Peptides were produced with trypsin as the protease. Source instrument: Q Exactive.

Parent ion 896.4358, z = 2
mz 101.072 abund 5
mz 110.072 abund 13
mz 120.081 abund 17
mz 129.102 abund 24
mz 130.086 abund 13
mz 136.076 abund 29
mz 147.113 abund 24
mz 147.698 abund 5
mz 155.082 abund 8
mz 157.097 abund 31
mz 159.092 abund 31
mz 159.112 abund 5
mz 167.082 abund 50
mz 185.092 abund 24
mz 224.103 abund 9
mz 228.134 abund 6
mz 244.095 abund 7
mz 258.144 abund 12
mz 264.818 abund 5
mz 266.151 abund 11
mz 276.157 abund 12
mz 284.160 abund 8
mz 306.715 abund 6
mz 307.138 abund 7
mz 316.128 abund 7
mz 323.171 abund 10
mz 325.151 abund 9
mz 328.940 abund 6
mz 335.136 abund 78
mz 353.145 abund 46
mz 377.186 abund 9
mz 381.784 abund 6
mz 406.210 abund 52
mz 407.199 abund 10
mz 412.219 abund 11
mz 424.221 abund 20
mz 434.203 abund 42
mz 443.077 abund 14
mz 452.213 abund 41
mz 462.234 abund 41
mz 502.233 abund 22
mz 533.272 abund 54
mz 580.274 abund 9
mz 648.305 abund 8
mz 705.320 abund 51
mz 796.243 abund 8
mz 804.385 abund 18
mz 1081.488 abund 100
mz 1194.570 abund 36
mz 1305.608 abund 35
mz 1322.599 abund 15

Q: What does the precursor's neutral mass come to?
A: 1790.857 Da; that is (m/z − 1.00728) times 2.

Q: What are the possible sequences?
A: EGPSVQIGGYVGDAWEK
Chance of being right: 0.99
Competing matches: none

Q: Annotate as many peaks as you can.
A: 147.113: y1; 276.157: y2; 462.234: y3; 533.272: y4; 648.305: y5; 705.320: y6; 804.385: y7; 1081.488: y10; 1194.570: y11; 129.102: y1-H2O; 130.086: y1-NH3; 258.144: y2-H2O; 1305.608: y12-NH3; 353.145: b4-H2O; 452.213: b5-H2O; 580.274: b6-H2O; 155.082: int GP; 157.097: int VG; 167.082: int PS-H2O; 185.092: int PS; 228.134: int VQ; 244.095: int GDA; 266.151: int PSV-H2O; 284.160: int PSV; 316.128: int WE; 412.219: int PSVQ; 101.072: Q immonium; 136.076: Y immonium; 159.092: W immonium

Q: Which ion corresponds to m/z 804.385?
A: That's y7 at m/z 804.385, in other words the last 7 residues (VGDAWEK), charge 1+.

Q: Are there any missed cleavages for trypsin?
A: Count: 0.